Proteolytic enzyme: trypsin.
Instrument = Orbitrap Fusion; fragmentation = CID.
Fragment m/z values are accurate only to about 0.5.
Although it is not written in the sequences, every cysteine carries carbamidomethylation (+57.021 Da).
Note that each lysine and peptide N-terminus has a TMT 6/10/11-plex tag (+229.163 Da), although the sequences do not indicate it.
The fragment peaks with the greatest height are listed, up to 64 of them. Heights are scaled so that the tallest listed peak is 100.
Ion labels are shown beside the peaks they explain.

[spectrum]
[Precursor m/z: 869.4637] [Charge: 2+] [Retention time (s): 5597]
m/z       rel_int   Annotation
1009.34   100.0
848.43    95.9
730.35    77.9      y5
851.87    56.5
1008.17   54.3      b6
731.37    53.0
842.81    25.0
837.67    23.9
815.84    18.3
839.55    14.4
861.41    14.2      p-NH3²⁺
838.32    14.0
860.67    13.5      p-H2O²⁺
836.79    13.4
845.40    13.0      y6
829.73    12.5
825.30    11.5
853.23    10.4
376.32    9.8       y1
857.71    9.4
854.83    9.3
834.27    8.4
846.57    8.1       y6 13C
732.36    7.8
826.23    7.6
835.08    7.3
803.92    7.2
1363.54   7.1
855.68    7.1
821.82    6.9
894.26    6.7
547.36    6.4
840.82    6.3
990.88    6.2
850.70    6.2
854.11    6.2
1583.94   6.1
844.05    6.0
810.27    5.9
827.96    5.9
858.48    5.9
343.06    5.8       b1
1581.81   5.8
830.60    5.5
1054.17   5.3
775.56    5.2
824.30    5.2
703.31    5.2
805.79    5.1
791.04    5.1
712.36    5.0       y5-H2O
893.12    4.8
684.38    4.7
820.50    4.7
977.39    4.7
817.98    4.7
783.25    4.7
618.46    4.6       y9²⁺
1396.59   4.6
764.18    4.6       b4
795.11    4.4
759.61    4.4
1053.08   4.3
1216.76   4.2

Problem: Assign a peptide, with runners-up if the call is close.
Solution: LCNFEDPSGLK
Certainty: 95%